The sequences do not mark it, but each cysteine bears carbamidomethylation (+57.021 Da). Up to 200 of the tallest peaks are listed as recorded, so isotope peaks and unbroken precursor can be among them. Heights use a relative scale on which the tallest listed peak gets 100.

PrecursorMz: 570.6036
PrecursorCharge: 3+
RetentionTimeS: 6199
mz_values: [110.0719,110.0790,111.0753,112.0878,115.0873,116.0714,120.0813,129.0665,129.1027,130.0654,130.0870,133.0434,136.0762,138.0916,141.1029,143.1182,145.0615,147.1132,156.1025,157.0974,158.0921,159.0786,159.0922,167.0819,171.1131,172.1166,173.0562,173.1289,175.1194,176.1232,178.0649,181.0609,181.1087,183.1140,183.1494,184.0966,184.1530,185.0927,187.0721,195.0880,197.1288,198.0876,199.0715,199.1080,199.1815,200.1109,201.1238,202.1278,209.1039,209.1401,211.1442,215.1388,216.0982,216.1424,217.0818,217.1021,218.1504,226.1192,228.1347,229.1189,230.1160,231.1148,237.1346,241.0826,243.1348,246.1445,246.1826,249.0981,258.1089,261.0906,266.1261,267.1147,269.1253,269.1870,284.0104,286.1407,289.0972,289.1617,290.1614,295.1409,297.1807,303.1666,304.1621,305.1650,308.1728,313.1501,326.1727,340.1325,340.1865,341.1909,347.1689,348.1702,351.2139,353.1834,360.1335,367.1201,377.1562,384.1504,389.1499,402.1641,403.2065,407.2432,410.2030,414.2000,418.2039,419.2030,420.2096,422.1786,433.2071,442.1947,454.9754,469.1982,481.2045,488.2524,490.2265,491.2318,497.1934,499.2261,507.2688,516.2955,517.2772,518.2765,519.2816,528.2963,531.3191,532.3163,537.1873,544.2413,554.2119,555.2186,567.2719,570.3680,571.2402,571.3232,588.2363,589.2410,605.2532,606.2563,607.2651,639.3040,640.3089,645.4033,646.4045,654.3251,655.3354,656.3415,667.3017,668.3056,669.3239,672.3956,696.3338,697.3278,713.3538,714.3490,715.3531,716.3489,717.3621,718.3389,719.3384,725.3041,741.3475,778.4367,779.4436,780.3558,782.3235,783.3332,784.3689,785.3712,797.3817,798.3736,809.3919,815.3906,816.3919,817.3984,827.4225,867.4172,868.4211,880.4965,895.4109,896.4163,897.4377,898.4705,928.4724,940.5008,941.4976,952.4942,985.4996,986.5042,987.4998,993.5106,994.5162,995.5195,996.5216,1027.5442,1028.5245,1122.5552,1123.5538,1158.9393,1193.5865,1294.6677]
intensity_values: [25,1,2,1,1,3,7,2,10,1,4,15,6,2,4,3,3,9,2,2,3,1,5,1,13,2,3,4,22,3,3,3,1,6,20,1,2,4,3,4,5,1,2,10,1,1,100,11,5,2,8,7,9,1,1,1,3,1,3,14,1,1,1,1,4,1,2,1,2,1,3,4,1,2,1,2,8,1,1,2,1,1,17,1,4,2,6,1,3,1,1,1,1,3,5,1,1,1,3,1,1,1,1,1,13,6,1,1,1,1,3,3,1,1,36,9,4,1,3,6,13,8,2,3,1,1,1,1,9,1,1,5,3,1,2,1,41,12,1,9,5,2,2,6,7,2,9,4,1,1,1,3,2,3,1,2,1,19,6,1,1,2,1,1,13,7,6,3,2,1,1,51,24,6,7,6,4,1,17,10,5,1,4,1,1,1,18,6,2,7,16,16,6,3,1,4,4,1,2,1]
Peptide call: DLCQAHGLPLDGEER
Certainty: high
PTMs: only the fixed ones; Formula: C70H112N22O26S; Bond coverage: 13 of 14; Protein: SAC3 domain-containing protein 1 (SAC3D1, A6NKF1); Position in protein: 338-352; Species: Homo sapiens
What each peak is:
110.07  H immonium
111.08  H immonium isotope
112.09  R-NH3 immonium
133.04  C(cam) immonium
143.12  internal-GL-CO
145.06  internal-DG-CO
158.09  y(1)-NH3
159.08  internal-GE-CO
171.11  internal-GL
172.12  internal-GL isotope
173.06  internal-DG
175.12  y(1)
176.12  y(1) isotope
181.11  internal-AH-CO
183.15  internal-LP-CO
184.15  internal-LP-CO isotope
187.07  internal-GE
195.09  internal-HG
201.12  a(2)
202.13  a(2) isotope
209.10  internal-AH
211.14  internal-LP
229.12  b(2)
266.13  internal-AHG
286.14  internal-LDG
289.10  internal-CQ
304.16  y(2)
305.17  y(2) isotope
308.17  internal-HGL
326.17  internal-PLD
360.13  internal-CQA
389.15  b(3)
433.21  y(3)
490.23  y(4)
491.23  y(4) isotope
497.19  internal-CQAH
605.25  y(5)
606.26  y(5) isotope
607.27  y(5) 2nd isotope
639.30  b(12)(2+)
718.34  y(6)
719.34  y(6) isotope
725.30  b(6)
741.35  y(13)(2+)
782.32  b(7)
783.33  b(7) isotope
797.38  y(7)-H2O
815.39  y(7)
816.39  y(7) isotope
817.40  y(7) 2nd isotope
867.42  a(8)
868.42  a(8) isotope
895.41  b(8)
896.42  b(8) isotope
928.47  y(8)
985.50  y(9)
986.50  y(9) isotope
987.50  y(9) 2nd isotope
1122.56  y(10)
1123.55  y(10) isotope
1193.59  y(11)

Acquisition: The biological material was derived from Homo sapiens. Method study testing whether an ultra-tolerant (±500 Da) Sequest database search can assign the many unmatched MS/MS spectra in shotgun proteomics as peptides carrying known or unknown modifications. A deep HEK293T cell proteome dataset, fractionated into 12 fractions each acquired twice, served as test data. The sample: strain: HEK293T; material: cells; method: Q Exactive, data-dependent MS/MS. The protease used was trypsin. Acquired with HCD fragmentation.